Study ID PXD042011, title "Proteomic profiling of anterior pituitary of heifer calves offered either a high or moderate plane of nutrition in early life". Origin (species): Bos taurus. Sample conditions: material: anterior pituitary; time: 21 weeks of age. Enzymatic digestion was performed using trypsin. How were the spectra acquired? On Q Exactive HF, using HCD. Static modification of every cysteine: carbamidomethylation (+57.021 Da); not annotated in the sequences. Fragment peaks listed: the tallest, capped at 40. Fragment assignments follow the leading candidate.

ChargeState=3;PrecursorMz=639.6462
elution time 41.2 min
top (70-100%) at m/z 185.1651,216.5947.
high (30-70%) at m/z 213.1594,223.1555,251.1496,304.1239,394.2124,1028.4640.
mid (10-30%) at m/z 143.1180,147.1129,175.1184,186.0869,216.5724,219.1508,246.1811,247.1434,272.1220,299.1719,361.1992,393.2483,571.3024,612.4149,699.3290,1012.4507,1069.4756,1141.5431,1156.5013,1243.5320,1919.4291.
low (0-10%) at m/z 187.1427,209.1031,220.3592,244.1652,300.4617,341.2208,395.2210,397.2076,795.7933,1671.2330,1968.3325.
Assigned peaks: 175.1184: y1 +R, 361.1992: y2 +W, 699.3290: y5 +SNH, 1012.4507: y8 +PSE, 1069.4756: y9 +G, 1156.5013: y10 +S, 1243.5320: y11 +S, 213.1594: b2 +IV, 185.1651: a2, 299.1719: int(IGQ)
Peptide matches: {"IVIGQYSSGPSESNHWR": 0.99}
Calculated mass: 1915.9177 Da | Precursor error: -0.5 ppm | Intensity explained: 30% | Backbone bonds with an ion: 8 of 16 | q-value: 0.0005 | From protein: Synaptotagmin-17 (SYT17, A0AAA9SUI1) | Position in protein: 458-474 | Organism: Bos taurus